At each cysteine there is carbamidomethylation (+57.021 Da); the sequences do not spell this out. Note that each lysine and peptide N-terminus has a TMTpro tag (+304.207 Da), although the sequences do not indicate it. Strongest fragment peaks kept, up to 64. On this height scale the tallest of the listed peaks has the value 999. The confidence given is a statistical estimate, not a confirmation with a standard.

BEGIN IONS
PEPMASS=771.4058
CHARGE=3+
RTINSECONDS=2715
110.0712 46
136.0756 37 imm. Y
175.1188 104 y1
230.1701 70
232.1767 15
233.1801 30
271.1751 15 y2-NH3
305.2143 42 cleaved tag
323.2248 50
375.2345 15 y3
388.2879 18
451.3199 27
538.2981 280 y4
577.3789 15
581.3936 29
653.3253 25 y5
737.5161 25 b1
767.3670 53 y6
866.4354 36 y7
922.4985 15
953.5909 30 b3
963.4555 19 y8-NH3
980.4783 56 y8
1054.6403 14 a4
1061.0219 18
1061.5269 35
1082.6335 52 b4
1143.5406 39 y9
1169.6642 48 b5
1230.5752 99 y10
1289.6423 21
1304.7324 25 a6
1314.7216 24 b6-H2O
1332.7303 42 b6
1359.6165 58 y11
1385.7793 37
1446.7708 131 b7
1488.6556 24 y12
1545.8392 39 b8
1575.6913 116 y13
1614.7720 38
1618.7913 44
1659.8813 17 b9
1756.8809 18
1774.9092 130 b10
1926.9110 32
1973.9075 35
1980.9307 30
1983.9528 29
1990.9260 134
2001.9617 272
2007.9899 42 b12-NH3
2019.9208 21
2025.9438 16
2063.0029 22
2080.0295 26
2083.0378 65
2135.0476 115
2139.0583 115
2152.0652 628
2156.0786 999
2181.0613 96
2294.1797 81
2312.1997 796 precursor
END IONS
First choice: KSEESYNVNDYSLR
Chance of being right: 99%
Other candidates: none
Error: +0.6 ppm | Explained intensity: 43% | Backbone bonds with an ion: 12 of 13 | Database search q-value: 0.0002 | Measured neutral mass: 2311.196 Da | Order not shown by the fragments: S12-L13

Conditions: Source species: Rattus norvegicus. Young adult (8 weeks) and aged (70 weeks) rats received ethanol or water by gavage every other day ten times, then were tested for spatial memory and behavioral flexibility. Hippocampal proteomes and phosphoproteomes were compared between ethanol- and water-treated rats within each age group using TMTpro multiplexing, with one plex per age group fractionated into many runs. Conditions of this sample: material: hippocampus; time: young adult (8 weeks old at start); tmt mix: ethanol gavage and water gavage rats; fraction: 23. Protein digestion was performed with trypsin. Acquired on Q Exactive HF.